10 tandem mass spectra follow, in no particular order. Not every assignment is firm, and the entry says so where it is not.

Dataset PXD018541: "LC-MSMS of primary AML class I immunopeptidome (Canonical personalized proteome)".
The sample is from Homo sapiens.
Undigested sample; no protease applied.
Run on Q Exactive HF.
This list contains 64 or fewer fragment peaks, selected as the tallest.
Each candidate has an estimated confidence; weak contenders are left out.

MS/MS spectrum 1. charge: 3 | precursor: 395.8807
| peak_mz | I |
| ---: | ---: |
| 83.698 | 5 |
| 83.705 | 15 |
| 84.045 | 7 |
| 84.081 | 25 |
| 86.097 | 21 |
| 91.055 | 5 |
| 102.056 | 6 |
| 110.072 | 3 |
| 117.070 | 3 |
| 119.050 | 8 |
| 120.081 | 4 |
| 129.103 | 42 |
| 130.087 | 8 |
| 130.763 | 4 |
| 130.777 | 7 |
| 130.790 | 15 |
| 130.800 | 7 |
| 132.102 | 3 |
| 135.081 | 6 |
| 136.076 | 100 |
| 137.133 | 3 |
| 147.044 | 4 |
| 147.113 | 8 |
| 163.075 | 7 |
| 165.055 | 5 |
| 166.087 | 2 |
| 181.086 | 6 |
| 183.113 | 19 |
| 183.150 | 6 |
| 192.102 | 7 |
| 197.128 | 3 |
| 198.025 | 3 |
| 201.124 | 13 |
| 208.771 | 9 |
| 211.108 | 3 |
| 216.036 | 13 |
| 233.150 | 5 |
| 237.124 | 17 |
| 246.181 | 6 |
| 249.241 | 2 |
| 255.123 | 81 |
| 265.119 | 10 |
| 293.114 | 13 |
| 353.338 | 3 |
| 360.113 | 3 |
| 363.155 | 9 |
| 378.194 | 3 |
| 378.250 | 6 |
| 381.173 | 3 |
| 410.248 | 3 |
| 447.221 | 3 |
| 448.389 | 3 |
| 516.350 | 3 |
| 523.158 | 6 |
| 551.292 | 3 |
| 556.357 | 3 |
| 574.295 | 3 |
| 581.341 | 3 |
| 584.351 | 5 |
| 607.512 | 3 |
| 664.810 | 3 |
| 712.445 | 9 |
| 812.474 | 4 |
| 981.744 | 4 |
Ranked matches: unassigned
Measured neutral mass: 1184.620 Da

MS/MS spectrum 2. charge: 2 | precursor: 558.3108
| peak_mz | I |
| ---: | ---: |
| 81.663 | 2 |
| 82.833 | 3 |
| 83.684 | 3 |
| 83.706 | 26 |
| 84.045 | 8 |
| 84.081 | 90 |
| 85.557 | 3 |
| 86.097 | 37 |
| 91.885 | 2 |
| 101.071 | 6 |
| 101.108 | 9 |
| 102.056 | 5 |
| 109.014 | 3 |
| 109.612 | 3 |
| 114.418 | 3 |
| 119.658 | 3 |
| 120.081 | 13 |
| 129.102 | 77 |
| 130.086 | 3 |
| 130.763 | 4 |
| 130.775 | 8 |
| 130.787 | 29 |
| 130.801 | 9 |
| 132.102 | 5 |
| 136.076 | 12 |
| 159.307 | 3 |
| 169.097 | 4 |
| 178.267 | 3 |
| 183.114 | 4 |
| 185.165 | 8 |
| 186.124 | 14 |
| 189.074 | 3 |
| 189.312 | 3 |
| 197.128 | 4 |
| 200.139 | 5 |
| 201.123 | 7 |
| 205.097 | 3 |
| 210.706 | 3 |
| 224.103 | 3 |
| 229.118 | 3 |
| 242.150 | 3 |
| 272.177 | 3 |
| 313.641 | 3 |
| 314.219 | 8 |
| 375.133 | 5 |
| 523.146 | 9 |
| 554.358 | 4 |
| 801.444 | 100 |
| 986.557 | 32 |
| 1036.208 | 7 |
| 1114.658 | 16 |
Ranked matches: no reliable match
Measured neutral mass: 1114.607 Da

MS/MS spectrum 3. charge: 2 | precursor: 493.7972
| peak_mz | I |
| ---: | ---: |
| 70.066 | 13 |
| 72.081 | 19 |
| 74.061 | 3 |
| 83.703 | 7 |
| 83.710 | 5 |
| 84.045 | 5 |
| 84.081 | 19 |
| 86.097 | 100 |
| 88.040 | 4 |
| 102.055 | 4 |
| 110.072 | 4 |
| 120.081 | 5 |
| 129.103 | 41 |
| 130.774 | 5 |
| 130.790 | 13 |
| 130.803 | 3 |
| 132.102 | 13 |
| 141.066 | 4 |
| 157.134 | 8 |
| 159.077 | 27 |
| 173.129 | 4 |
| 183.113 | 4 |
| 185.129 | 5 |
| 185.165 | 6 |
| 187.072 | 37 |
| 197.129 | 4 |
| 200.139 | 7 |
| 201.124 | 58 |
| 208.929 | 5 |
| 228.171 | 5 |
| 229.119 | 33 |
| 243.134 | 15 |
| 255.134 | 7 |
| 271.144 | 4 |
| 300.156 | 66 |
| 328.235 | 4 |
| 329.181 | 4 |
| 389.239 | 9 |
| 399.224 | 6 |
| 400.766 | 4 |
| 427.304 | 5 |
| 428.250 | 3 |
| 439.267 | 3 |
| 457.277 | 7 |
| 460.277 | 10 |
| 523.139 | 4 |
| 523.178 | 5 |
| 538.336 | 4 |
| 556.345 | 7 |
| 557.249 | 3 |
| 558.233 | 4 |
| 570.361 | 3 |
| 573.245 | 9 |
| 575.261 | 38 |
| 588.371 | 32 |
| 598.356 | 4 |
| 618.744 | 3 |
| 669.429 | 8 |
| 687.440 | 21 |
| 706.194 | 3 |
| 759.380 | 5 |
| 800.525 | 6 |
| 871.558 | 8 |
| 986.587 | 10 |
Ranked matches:
#1 DALVKAKEL (high, 99%)
Chemical formula: C44H79N11O14
Measured neutral mass: 985.580 Da
Peak annotations:
132.10 y1
389.24 y3
460.28 y4
588.37 y5
687.44 y6
800.53 y7
400.77 y7^2
871.56 y8
187.07 b2
300.16 b3
399.22 b4
598.36 b6
428.25 b8^2
243.13 y2-H2O
570.36 y5-H2O
669.43 y6-H2O
88.04 a1
159.08 a2
986.59 precursor
157.13 internal AL-CO
185.13 internal AL
200.14 internal KA
228.17 internal VK
328.24 internal KAK
329.18 internal AKE
427.30 internal VKAK
457.28 internal KAKE
72.08 imm(V)
84.05 imm(E-H2O)
84.08 imm(K-NH3)
86.10 imm(L/I)
102.06 imm(E)

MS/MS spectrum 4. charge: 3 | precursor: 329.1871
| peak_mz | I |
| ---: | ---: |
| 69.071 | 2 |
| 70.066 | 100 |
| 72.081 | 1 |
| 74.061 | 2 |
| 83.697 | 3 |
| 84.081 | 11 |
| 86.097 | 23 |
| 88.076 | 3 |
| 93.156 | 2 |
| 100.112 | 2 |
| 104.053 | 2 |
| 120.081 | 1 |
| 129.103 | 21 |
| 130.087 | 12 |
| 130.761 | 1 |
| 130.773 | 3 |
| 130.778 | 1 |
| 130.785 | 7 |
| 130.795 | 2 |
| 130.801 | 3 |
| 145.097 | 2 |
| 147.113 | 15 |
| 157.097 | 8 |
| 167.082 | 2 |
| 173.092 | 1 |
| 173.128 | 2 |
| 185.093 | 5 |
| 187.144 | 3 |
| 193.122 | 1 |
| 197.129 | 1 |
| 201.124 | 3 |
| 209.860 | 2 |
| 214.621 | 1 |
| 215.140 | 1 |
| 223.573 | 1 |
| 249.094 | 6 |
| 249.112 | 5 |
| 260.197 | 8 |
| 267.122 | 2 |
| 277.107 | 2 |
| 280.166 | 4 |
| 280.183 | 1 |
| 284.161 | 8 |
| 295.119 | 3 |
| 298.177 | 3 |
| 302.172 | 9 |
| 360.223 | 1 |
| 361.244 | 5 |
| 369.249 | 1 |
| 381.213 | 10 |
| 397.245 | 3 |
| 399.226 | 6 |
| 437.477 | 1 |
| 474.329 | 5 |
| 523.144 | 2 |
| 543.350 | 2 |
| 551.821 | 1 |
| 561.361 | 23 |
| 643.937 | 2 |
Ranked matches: unidentified
Measured neutral mass: 984.539 Da

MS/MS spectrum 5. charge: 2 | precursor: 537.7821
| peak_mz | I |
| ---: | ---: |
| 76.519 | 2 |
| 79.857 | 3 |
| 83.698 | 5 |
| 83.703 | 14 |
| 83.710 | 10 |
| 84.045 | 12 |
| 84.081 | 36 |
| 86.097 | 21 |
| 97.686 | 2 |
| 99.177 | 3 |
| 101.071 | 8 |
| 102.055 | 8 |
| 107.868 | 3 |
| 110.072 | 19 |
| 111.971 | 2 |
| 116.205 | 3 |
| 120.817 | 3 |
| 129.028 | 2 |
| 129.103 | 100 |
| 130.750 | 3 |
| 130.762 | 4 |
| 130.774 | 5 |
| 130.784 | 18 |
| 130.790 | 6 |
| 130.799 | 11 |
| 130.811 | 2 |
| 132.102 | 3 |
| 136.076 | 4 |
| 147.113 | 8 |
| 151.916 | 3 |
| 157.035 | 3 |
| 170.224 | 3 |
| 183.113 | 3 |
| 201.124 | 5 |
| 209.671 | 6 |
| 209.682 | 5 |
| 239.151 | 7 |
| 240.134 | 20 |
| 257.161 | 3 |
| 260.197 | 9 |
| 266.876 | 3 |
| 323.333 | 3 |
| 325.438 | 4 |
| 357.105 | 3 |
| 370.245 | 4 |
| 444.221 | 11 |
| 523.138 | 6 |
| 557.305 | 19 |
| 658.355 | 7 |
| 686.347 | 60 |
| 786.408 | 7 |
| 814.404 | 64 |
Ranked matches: unknown
Measured neutral mass: 1073.550 Da

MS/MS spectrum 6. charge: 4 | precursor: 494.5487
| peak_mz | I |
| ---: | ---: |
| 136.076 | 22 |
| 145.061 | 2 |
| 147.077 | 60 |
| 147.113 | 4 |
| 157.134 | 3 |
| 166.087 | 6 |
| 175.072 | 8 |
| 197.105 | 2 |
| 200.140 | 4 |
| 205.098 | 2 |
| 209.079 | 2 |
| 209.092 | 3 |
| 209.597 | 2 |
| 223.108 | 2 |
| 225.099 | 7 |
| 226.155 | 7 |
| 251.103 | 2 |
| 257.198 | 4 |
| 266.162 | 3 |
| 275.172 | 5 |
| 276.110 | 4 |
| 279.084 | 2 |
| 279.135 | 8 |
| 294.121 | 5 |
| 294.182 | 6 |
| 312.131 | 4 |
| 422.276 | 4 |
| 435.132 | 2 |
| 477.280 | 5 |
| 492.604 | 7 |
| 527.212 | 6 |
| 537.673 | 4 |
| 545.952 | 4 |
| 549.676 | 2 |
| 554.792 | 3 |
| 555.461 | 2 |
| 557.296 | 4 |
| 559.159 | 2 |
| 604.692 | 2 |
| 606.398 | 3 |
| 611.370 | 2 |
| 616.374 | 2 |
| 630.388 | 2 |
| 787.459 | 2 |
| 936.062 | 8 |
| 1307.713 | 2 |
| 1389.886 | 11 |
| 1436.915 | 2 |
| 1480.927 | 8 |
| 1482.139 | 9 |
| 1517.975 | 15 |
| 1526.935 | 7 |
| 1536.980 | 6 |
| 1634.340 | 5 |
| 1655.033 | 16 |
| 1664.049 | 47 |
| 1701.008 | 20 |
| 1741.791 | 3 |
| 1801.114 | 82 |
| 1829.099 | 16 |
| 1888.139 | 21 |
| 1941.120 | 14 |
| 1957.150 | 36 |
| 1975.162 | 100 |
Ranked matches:
#1 SSHKTFRIKRFLAKKQ (fairly high, 85%)
Chemical formula: C90H151N29O21
Measured neutral mass: 1974.166 Da
Peak annotations:
147.08 y1
275.17 y2
1664.05 y13
1801.11 y14
1888.14 y15
175.07 b2
312.13 b3
1701.01 b14
1829.10 b15
936.06 y15-NH3^2
294.12 b3-H2O
197.11 internal SH-CO
200.14 internal AK
225.10 internal SH
257.20 internal KK
266.16 internal HK

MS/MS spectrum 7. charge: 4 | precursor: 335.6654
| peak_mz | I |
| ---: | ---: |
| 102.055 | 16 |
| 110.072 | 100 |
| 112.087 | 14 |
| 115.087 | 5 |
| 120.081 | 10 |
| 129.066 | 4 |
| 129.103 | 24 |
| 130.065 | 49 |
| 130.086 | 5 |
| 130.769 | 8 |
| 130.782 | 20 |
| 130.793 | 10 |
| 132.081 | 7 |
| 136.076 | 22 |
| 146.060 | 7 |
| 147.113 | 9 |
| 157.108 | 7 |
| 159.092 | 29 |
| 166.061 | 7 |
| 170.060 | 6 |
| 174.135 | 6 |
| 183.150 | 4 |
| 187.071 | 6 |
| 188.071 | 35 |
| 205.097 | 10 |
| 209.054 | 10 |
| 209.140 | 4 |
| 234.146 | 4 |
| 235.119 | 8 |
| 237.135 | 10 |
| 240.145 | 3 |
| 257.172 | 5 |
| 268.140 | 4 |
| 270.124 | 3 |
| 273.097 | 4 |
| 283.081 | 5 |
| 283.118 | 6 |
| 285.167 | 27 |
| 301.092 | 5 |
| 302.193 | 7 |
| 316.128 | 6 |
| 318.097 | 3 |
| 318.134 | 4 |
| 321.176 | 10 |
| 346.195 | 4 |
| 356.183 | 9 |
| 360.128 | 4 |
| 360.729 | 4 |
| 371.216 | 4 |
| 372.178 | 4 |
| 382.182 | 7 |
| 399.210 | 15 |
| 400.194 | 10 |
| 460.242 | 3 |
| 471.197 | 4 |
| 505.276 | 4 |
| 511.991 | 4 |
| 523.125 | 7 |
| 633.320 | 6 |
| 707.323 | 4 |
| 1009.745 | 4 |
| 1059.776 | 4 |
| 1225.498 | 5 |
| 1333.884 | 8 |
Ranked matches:
#1 RQNPHHVHEW (fairly high, 95%)
Chemical formula: C59H82N22O15
Measured neutral mass: 1338.632 Da
Peak annotations:
205.10 y1
471.20 y3
707.32 y5
285.17 b2
399.21 b3
633.32 b5
316.13 y2-H2O
268.14 b2-NH3
382.18 b3-NH3
257.17 a2
371.22 a3
372.18 internal PHH
102.06 imm(E)
110.07 imm(H)
112.09 imm(R-NH3)
159.09 imm(W)

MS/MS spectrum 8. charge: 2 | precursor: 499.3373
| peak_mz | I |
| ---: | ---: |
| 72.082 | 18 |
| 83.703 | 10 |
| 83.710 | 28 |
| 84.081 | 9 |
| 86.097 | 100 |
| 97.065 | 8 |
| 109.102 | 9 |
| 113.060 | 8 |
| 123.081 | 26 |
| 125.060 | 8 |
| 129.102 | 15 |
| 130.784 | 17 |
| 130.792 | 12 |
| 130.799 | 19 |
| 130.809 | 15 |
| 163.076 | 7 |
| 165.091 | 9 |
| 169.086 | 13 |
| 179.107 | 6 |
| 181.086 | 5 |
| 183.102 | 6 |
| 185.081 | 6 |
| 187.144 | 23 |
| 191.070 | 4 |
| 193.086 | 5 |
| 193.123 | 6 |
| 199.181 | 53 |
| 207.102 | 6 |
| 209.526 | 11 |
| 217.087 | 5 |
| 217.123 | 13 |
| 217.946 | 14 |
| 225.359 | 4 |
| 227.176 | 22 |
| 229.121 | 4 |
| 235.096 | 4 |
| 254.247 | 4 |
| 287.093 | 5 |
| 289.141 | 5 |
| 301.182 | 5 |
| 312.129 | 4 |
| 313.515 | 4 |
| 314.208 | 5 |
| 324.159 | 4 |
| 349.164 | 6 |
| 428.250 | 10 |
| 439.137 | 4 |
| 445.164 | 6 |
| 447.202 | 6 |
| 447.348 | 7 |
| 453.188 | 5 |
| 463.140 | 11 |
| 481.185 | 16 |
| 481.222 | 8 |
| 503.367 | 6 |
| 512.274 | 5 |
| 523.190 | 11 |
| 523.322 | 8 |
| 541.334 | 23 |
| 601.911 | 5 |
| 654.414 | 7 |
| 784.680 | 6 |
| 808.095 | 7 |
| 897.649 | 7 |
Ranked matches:
#1 VTLNLIILV (low, 40%)
Measured neutral mass: 996.660 Da
Peak annotations:
314.21 b3
428.25 b4
541.33 b5
654.41 b6
523.32 b5-H2O
72.08 imm(V)
86.10 imm(L/I)

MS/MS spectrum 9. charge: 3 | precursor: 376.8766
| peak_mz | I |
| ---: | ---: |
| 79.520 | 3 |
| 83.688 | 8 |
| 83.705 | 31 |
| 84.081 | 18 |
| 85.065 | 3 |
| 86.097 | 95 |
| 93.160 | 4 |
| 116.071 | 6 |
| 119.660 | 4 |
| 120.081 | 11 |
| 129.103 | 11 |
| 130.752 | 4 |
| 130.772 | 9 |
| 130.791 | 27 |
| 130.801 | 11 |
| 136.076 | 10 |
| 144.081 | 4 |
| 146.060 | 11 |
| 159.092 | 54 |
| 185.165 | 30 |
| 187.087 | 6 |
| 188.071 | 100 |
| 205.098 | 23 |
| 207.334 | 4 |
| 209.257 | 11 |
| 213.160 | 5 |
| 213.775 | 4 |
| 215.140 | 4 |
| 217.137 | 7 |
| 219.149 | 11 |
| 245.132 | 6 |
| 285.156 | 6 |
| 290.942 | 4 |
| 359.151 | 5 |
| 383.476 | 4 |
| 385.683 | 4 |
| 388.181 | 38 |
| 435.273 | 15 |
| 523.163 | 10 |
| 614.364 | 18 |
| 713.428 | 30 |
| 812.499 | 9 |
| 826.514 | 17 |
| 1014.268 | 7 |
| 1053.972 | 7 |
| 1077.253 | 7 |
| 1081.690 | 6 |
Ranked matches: unassigned
Measured neutral mass: 1127.608 Da

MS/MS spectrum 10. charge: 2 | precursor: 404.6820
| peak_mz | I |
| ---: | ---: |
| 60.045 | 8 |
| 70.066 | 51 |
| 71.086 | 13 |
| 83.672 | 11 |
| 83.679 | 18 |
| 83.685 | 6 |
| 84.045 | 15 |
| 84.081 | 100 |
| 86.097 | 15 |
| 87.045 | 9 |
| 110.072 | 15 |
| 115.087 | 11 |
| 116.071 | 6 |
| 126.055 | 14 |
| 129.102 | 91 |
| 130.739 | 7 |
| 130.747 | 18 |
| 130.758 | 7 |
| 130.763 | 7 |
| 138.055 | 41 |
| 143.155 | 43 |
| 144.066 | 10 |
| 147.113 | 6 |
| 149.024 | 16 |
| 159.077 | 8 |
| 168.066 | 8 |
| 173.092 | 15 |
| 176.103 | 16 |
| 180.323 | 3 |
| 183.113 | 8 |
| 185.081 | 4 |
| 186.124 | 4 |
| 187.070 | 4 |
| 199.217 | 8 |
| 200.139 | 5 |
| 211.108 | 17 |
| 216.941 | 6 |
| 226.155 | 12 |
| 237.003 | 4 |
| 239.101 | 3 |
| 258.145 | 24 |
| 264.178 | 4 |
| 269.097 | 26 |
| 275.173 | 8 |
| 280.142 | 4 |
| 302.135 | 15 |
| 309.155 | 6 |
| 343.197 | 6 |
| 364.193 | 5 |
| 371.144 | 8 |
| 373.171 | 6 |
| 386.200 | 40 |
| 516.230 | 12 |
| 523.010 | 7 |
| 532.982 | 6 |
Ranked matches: not identified
Measured neutral mass: 807.349 Da